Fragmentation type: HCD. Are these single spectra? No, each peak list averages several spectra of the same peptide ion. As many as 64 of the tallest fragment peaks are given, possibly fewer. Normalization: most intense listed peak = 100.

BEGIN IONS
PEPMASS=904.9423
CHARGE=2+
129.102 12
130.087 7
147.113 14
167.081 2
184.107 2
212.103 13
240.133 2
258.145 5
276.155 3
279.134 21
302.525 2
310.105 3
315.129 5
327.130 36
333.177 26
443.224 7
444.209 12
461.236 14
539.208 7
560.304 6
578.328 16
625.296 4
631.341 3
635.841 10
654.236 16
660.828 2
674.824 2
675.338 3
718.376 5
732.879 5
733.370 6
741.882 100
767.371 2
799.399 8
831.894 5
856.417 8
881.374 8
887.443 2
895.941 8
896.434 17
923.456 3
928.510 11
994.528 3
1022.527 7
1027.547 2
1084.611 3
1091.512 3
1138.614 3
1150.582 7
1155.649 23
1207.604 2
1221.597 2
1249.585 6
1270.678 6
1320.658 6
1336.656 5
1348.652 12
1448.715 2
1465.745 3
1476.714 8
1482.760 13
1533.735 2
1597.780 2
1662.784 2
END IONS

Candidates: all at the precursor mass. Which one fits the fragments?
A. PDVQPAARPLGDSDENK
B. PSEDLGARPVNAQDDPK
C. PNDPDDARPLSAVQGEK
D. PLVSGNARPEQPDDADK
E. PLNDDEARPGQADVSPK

C (PNDPDDARPLSAVQGEK).

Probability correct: 99%
Peak annotations: 147.113: y_1; 276.155: y_2; 333.177: y_3; 461.236: y_4; 560.304: y_5; 631.341: y_6; 718.376: y_7; 928.510: y_9; 1084.611: y_10; 1155.649: y_11; 578.328: y_11^2+; 1270.678: y_12; 635.841: y_12^2+; 1482.760: y_14; 741.882: y_14^2+; 1597.780: y_15; 799.399: y_15^2+; 856.417: y_16^2+; 212.103: b_2; 327.130: b_3; 539.208: b_5; 654.236: b_6; 881.374: b_8; 1091.512: b_10; 1249.585: b_12; 625.296: b_12^2+; 1348.652: b_13; 674.824: b_13^2+; 1476.714: b_14; 1533.735: b_15; 767.371: b_15^2+; 1662.784: b_16; 831.894: b_16^2+; 129.102: y_1-18; 130.087: y_1-17; 258.145: y_2-18; 443.224: y_4-18; 444.209: y_4-17; 1138.614: y_11-17; 732.879: y_14-18^2+; 733.370: y_14-17^2+; 310.105: b_3-17; 184.107: a_2; 1221.597: a_12; 1320.658: a_13; 1448.715: a_14; 895.941: parent-18^2+; 896.434: parent-17^2+; 315.129: internal QGE